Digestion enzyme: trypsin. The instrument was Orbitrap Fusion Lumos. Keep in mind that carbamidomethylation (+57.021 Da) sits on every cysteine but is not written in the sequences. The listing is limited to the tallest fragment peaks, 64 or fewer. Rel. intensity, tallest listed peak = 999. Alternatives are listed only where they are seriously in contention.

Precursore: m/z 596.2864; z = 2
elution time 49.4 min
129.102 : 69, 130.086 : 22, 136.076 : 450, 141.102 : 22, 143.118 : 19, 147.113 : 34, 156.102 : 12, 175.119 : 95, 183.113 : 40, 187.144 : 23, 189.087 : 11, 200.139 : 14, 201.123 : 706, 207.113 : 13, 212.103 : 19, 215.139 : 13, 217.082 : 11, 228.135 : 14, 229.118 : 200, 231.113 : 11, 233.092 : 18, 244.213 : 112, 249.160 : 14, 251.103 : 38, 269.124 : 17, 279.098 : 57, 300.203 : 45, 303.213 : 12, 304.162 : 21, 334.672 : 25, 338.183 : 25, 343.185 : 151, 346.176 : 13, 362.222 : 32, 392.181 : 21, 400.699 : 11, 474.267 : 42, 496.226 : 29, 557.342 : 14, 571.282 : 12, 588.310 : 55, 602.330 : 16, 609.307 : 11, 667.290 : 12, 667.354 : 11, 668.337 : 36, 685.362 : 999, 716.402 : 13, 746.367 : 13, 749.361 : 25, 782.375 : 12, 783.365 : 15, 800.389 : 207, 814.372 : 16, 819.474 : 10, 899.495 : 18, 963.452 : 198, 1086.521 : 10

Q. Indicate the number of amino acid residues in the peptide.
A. The peptide is 10 residues long.

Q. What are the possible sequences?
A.
- DLYDPNGIER (confidence 0.99)

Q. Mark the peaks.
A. imm. Y 136.076; y1 175.119; a2 201.123; PN internal 212.103; b2 229.118; YD-CO internal 251.103; PNG internal 269.124; YD internal 279.098; y2 304.162; y6-NH3++ 334.672; y6++ 343.185; b3 392.181; y7++ 400.699; y4 474.267; y5-NH3 571.282; y5 588.310; y6-H2O 667.354; y6-NH3 668.337; y6 685.362; y7-H2O 782.375; y7-NH3 783.365; y7 800.389; y8 963.452

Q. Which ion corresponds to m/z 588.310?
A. m/z: 588.310 | Ion: y5 | Description: the last 5 residues (NGIER), charge 1+

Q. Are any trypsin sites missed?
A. None.

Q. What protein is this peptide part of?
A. dihydropyrimidine dehydrogenase (NADP(+)) (EHI_012980, C4LX69), residues 342 to 351.